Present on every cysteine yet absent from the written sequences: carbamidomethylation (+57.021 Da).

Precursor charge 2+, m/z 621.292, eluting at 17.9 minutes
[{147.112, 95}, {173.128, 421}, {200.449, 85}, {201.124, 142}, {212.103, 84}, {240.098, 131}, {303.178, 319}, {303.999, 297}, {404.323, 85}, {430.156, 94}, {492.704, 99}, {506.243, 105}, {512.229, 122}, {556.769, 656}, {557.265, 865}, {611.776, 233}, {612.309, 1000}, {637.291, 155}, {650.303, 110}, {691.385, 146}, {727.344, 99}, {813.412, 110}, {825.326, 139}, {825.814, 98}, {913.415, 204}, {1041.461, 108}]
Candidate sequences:
* TVQGEDPPDQR (0.99)
Modified residues: none | Theoretical neutral mass: 1240.5684 Da | Backbone bonds with an ion: 4 of 10 | Protein's organism: Bos taurus | Precursor neutral mass: 1240.569 Da | Order taken from the database: T1-V2, Q3-E5, P7-D9, Q10-R11
Fragment ions: 303.178 is y2; 612.309 is y5; 727.344 is y6; 1041.461 is y9; 201.124 is b2; 512.229 is y9-18^2+; 173.128 is a2; 430.156 is QGED internal

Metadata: The sample material stems from Bos taurus. Conditions of this sample: material: testes parenchyma. Proteolysis was carried out with trypsin. Instrument = Q Exactive; fragmentation = HCD.